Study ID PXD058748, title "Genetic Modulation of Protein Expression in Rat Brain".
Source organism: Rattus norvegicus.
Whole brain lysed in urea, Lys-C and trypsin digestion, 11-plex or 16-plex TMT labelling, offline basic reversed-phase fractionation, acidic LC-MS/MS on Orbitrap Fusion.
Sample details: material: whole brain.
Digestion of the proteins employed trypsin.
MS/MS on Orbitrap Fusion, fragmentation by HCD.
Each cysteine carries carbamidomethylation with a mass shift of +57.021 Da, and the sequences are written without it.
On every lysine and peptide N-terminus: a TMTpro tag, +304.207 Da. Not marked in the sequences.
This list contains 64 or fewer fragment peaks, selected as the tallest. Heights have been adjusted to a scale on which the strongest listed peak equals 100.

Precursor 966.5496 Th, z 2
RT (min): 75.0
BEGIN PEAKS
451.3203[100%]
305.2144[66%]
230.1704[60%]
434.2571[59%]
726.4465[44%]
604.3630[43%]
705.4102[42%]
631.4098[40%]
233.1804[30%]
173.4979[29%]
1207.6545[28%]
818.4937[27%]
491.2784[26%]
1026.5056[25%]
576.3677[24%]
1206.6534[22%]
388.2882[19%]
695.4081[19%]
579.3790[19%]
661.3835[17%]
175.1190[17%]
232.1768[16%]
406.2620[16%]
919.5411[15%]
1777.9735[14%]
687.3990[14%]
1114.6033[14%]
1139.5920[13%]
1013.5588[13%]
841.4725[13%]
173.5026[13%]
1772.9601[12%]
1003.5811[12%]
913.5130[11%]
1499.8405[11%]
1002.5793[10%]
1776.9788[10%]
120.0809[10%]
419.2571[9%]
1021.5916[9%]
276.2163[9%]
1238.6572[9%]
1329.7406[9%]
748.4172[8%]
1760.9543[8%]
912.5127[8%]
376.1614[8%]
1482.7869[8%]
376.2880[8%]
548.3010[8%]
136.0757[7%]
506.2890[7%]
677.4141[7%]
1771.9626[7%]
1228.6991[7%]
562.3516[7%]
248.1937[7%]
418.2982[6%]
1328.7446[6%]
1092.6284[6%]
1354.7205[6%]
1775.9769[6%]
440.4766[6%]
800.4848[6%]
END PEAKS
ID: EGLTLTTADFQK
Reliability: 99%
Modifications: only the fixed ones
Elemental formula: C74[13C]14H144N16[15N]4O27
Calculated monoisotopic mass: 1931.0861 Da
Explained intensity: 56%
Cleavages seen: 11 of 11
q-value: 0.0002
Protein match: Peroxisomal ATPase PEX1 (Pex1, D3ZZB2)
Location: 805-816
Protein's organism: Rattus norvegicus
Observed mass: 1931.085 Da
Peak annotations:
* 120.0809 = immonium F
* 305.2144 = tag ion
* 406.2620 = a1
* 434.2571 = b1
* 451.3203 = y1
* 491.2784 = b2
* 562.3516 = y2-NH3
* 576.3677 = a3
* 579.3790 = y2
* 604.3630 = b3
* 677.4141 = a4
* 687.3990 = b4-H2O
* 705.4102 = b4
* 726.4465 = y3
* 800.4848 = b5-H2O
* 818.4937 = b5
* 841.4725 = y4
* 912.5127 = y5
* 919.5411 = b6
* 1002.5793 = b7-H2O
* 1003.5811 = b7-H2O iso1
* 1013.5588 = y6
* 1114.6033 = y7
* 1206.6534 = b9
* 1207.6545 = b9 iso1
* 1328.7446 = y9
* 1329.7406 = y9 iso1